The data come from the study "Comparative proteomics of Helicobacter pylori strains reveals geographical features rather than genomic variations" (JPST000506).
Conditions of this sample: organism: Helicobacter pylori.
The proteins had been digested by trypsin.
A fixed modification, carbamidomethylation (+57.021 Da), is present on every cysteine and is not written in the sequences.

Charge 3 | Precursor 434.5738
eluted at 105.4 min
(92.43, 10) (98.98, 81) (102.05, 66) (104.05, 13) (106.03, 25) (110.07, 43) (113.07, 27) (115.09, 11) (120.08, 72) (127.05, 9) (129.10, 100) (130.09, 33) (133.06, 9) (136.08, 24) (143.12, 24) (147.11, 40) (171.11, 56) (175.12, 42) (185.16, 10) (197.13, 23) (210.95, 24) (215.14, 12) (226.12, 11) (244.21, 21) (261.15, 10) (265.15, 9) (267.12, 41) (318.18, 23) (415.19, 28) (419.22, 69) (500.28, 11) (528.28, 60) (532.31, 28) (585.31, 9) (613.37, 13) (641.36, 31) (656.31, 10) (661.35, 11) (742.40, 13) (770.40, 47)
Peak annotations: 147.11: y1 +K, 261.15: y2 +N, 318.18: y3 +G, 419.22: y4 +T, 532.31: y5 +I, 661.35: y6 +E, 415.19: b3 +ERE, 528.28: b4 +L, 641.36: b5 +L, 770.40: b6 +E, 129.10: y1-H2O, 130.09: y1-NH3, 102.05: a1, 500.28: a4, 613.37: a5, 742.40: a6
Best hit: ERELLEITGNK
Estimated probability: 0.99
Lower-ranked matches: none close
Mods: none
Precursor error: +0.7 ppm
Matched intensity: 49%
Backbone bonds with an ion: 8 of 10
Order not fixed by the main ion series: E1-E3